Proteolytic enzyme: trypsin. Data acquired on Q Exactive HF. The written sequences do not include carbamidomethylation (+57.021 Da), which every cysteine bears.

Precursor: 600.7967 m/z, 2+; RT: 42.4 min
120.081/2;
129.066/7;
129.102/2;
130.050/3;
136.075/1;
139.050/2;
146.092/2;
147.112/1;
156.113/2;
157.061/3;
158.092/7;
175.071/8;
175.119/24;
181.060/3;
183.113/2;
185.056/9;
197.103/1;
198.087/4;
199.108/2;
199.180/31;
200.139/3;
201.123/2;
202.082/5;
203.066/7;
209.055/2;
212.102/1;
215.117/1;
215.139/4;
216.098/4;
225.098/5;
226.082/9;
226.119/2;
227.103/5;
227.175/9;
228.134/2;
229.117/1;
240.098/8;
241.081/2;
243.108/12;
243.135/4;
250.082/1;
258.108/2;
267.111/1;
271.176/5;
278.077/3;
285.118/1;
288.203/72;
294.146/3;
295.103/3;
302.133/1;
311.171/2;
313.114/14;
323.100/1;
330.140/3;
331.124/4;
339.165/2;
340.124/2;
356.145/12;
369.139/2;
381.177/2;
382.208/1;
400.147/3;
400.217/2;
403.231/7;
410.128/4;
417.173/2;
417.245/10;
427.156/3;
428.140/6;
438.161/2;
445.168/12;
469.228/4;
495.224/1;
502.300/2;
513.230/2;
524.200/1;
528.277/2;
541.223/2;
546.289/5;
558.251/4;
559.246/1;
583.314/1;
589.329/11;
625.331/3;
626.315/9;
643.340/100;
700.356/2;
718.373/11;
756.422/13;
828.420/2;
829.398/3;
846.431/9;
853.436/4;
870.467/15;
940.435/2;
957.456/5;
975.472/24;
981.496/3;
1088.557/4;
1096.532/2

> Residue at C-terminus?
Arginine (R).

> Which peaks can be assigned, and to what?
mz,ion
175.119,y1 +R
288.203,y2 +L
417.245,y3 +E
546.289,y4 +E
643.340,y5 +P
756.422,y6 +I
870.467,y7 +N
203.066,b2 +DS
331.124,b3 +Q
445.168,b4 +N
558.251,b5 +I
158.092,y1-NH3
271.176,y2-NH3
400.217,y3-NH3
528.277,y4-H2O
625.331,y5-H2O
626.315,y5-NH3
853.436,y7-NH3
981.496,y8-NH3
185.056,b2-H2O
313.114,b3-H2O
427.156,b4-H2O
428.140,b4-NH3
541.223,b5-NH3
175.071,a2
417.173,a4
198.087,int(SQ-H2O)
199.108,int(PE-CO)
200.139,int(NI-CO)
215.139,int(EL-CO)
216.098,int(SQ)
227.103,int(PE)
228.134,int(NI)
243.108,int(QN)
243.135,int(EL)
330.140,int(SQN)
356.145,int(PEE)
469.228,int(IPEE)

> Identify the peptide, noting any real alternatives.
1. DSQNIPEELR 99%
Probably mixed in: IIEQESVDLR (2+), giving b2 227.175, y3 403.231, y4 502.300, y5 589.329, y6 718.373, y7 846.431, y8 975.472, y9 1088.557